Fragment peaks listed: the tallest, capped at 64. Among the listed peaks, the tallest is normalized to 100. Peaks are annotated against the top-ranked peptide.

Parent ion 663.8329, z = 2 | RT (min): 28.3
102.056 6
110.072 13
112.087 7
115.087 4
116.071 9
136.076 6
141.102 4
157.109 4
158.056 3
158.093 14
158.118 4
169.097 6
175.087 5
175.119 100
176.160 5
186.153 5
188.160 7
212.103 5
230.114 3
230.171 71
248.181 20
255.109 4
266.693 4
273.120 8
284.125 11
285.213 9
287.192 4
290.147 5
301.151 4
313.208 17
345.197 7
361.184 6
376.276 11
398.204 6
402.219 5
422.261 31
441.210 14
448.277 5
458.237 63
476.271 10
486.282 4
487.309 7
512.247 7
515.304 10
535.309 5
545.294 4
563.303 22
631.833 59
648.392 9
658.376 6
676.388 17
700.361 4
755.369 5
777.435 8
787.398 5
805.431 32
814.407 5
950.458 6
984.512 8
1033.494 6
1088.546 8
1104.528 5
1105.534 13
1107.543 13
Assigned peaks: 175.119 [y1], 230.171 [intact tag], 458.237 [y4], 631.833 [precursor-CH4SO^2], 805.431 [b5-CH4SO], 563.303 [b3-CH4SO], 676.388 [b4-CH4SO], 158.093 [y1-NH3], 441.210 [y4-NH3], 284.125 [int PAD], 476.271 [b2-CH4SO], 1088.546 [b8-CH4SO], 273.120 [y2-NH3], 112.087 [immonium R-NH3], 950.458 [y8], 102.056 [immonium E], 136.076 [immonium Y], 361.184 [y3], 290.147 [y2], 787.398 [y7], 700.361 [y6], 157.109 [y1-H2O]
Rank 1: (+229.16)-M(+15.99)YSIEPADR (confidence 99%)
Theoretical neutral mass: 1325.6488 Da; Cleavages seen: 7 of 8; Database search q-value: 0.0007; Source protein: Ubiquitin-like modifier-activating enzyme 6 (Uba6, Q8C7R4); Organism: Mus musculus; Measured neutral mass: 1325.651 Da; Order not shown by the fragments: I4-E5

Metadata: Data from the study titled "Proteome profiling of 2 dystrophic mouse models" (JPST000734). The biological material was derived from Mus musculus. Conditions of this sample: strain: C57BL/6 background; material: tibialis anterior muscle; health: mixed: healthy and Duchenne muscular dystrophy models; time: 80 weeks of age; multiplexed genotypes: wild type, mdx, mdx52 (3 mice each); fraction: IEF fraction 41. The enzyme used for digestion was trypsin. The measurements used Q Exactive as the mass spectrometer and HCD for fragmentation.